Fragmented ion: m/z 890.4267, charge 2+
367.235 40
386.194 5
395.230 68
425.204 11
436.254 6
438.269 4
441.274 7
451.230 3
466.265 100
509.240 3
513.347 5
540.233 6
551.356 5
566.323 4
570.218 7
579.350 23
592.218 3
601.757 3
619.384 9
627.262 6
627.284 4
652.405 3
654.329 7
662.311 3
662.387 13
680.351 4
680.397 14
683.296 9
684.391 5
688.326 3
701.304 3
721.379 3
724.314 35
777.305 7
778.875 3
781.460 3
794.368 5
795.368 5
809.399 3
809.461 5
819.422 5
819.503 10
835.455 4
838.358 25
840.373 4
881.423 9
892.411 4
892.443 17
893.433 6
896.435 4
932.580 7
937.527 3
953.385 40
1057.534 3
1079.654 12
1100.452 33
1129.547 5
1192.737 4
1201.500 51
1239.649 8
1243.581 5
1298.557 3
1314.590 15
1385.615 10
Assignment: (-17.03)-QGLLALTFDNPSDYDK, near certain
Formula: C80H118N18O28
Calculated mass: 1778.8363 Da
Intensity explained: 70%
Cleavages seen: 10 of 15
Residues the ladder does not order: Q1-L4, Y14-K16
Fragment annotation: 466.265 = b5+, 395.230 = b4+, 1201.500 = y10+, 367.235 = a4+, 953.385 = y8+, 724.314 = y6+, 1100.452 = y9+, 838.358 = y7+, 579.350 = b6+, 1314.590 = y11+, 680.397 = b7+, 662.387 = b7-H2O+, 425.204 = y3+, 1385.615 = y12+, 881.423 = p-H2O++, 540.233 = y4+, 627.262 = y5+, 809.461 = b8-H2O+, 551.356 = a6+, 438.269 = a5+, 652.405 = a7+
Probably mixed in: IVLDVGSGTGILSMFAAK, charge 2, m/z 889.99; its peaks: 436.254 = y4+, 441.274 = b4+, 654.329 = y6+, 684.391 = b7+

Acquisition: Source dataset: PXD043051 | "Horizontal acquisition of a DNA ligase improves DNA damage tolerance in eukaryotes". The sample material stems from Adineta vaga. Sample details: material: whole animal soluble protein extract. The proteins were cleaved with trypsin. Acquired on timsTOF Pro.